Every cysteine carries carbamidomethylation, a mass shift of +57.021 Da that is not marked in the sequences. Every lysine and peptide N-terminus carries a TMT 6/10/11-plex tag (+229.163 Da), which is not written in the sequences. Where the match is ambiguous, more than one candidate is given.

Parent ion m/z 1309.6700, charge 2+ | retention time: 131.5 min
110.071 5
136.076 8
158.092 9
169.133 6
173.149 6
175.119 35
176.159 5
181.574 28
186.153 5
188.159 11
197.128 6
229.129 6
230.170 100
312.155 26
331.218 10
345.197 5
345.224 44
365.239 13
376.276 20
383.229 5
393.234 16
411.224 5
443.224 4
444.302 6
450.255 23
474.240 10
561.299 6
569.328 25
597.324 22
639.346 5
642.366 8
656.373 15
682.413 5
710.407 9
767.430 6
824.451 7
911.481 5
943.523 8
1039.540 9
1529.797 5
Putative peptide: YGFLGGSQYSGSLESSIPVDVAR - near certain
PTMs: only the fixed ones | Formula: C114[13C]4H181N28[15N]O38 | Monoisotopic mass: 2617.3227 Da | Matched intensity: 76% | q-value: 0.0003 | Protein match: TBC1 domain family member 10B (Tbc1d10b, Q8BHL3) | Organism: Mus musculus
Interpreted peaks: immonium Y 136.08 | y1-NH3 158.09 | int(PV-CO) 169.13 | y1 175.12 | int(PV) 197.13 | y2-NH3 229.13 | tag ion 230.17 | int(PVD) 312.16 | y3 345.22 | a1 365.24 | b1 393.23 | int(PVDV) 411.22 | y4-NH3 443.22 | b2 450.26 | a3 569.33 | b3 597.32 | y6-NH3 639.35 | y6 656.37 | a4 682.41 | b4 710.41 | b5 767.43 | b6 824.45 | b7 911.48 | y9 943.52 | b8 1039.54

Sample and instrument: The sample under study is from Mus musculus. The peptides result from digestion with trypsin. For these measurements the instrument was Orbitrap Eclipse and fragmentation was done by HCD.